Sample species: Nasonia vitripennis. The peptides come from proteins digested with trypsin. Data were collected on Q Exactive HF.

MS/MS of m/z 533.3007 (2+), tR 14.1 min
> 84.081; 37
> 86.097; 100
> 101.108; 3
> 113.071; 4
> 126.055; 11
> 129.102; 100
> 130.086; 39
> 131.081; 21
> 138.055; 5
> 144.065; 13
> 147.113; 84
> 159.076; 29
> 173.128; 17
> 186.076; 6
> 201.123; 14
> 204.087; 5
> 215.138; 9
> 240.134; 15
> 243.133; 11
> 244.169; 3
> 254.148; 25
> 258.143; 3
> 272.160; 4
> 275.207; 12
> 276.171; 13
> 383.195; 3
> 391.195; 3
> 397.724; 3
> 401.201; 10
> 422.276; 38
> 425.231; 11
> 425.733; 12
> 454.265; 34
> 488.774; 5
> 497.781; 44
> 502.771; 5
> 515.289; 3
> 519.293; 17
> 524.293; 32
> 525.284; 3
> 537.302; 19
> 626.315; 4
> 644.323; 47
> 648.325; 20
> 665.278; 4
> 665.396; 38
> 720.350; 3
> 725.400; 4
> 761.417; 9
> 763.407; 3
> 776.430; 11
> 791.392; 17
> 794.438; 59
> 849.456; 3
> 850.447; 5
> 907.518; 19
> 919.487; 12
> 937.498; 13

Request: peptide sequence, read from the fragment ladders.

The precursor sits at m/z 533.3007 with charge 2+, so the neutral mass is 1064.587 Da.

The y ions, taken from the C-terminus, build up from water plus a proton (19.018):
y1 147.113: +128.095 = K
y2 275.207: +128.094 = K
y3 422.276: +147.069 = F
y4 537.302: +115.026 = D
y5 665.396: +128.094 = K
y6 794.438: +129.042 = E
y7 907.518: +113.080 = L/I
Interval from the last y ion to the full peptide (MH+): 158.08 = a gap, perhaps A + S, or G + T

b series | from N-terminus | start H+ (1.007):
b2 159.076: +158.069 = a gap, perhaps A + S, or G + T
b3 272.160: +113.084 = L/I
b4 401.201: +129.041 = E
b6 644.323: +243.122 = a gap, perhaps D + K, or R + S
b7 791.392: +147.069 = F
b8 919.487: +128.095 = K
What is left from the last b ion to MH+ less water: 128.10 = K

From these steps alone: <158.069>LEKDFKK. I and L are not distinguished.

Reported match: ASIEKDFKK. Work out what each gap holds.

158.069: AS, 158.069 by calculation
Total: 1064.587 Da calculated, 1064.587 Da from the precursor.

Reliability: 0.99
Identified fragments: 84.081 is immonium K-NH3 | 86.097 is immonium L/I | 101.108 is immonium K | 129.102 is y1-H2O | 130.086 is y1-NH3 | 131.081 is a2 | 147.113 is y1 | 159.076 is b2 | 173.128 is internal SI-CO | 201.123 is internal SI | 215.138 is internal IE-CO | 240.134 is internal EK-H2O | 243.133 is internal IE | 254.148 is b3-H2O | 258.143 is internal EK | 272.160 is b3 | 275.207 is y2 | 276.171 is internal FK | 383.195 is b4-H2O | 391.195 is internal KDF | 397.724 is y6^2 | 401.201 is b4 | 422.276 is y3 | 454.265 is y7^2 | 488.774 is y8-H2O^2 | 497.781 is y8^2 | 519.293 is y4-H2O | 524.293 is parent-H2O^2 | 537.302 is y4 | 626.315 is b6-H2O | 644.323 is b6 | 665.396 is y5 | 776.430 is y6-H2O | 791.392 is b7 | 794.438 is y6 | 907.518 is y7 | 919.487 is b8